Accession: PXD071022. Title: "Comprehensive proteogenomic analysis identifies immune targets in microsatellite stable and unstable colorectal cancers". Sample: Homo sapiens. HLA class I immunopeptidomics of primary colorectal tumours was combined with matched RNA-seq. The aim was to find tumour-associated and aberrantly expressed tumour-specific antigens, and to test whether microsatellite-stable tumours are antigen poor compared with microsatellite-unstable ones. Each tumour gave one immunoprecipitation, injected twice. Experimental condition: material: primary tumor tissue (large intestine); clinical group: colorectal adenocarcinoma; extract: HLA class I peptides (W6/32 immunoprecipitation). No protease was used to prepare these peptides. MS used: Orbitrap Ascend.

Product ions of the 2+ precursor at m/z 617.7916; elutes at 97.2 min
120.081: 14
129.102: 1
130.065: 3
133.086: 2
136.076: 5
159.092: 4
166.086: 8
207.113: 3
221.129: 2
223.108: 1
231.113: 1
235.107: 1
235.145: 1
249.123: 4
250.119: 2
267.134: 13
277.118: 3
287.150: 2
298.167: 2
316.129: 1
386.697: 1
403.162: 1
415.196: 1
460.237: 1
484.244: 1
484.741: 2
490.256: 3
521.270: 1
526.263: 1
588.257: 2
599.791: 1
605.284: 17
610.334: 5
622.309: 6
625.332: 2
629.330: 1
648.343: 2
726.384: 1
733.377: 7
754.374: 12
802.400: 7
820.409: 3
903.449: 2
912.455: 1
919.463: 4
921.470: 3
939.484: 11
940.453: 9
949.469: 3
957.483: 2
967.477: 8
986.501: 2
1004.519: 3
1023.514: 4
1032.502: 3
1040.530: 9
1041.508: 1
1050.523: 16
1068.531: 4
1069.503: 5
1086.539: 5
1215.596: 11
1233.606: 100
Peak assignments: [(166.086, "y1"), (415.196, "b3"), (625.332, "b5"), (754.374, "b6"), (940.453, "b7"), (1069.503, "b8"), (277.118, "y2-18"), (726.384, "a6"), (912.455, "a7"), (1041.508, "a8"), (120.081, "imm F"), (159.092, "imm W")]
Possible sequences:
1. REEPIEWEF (confidence 99%)
Modified residues: none | Formula: C57H79N13O18 | Monoisotopic mass: 1233.5666 Da | Matched intensity: 17% | Bond coverage: 5 of 8 | Observed mass: 1233.569 Da
Probable co-eluting peptide: RWFDKSFTF (2+), giving y2 267.134, b3 490.256, b4 605.284, y5 629.330, b5 733.377, b6 820.409, b7 967.477, b8 1068.531